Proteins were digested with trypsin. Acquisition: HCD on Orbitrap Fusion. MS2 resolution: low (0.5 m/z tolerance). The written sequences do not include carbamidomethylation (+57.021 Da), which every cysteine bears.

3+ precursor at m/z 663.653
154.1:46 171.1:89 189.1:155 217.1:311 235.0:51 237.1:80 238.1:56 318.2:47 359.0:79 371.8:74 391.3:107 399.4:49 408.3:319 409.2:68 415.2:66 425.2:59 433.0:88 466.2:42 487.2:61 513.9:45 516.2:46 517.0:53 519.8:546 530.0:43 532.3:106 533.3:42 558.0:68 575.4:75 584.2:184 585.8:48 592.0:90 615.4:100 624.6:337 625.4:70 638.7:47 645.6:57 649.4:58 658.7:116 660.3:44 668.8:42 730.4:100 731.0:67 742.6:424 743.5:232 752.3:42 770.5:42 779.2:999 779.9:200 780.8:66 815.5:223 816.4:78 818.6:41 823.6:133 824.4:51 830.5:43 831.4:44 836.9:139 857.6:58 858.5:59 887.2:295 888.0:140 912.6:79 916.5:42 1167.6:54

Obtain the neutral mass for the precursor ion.
1987.937 Da, where the mass equals 3 times (m/z − 1.00728).

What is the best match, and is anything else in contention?
SETDPHRPPDDPITQGAR
Estimated probability: 99%

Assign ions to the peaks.
  532.3 y5
  742.6 y7
  371.8 y7++
  857.6 y8
  584.2 y11++
  730.4 y13++
  779.2 y14++
  519.8 y14+++
  836.9 y15++
  887.2 y16++
  592.0 y16+++
  217.1 b2
  318.2 b3
  433.0 b4
  823.6 b7
  624.6 b11++
  779.9 b14++
  415.2 b4-H2O
  649.4 b6-H2O
  615.4 b11-H2O++
  189.1 a2
  533.3 y5 isotope
  743.5 y7 isotope
  824.4 b7 isotope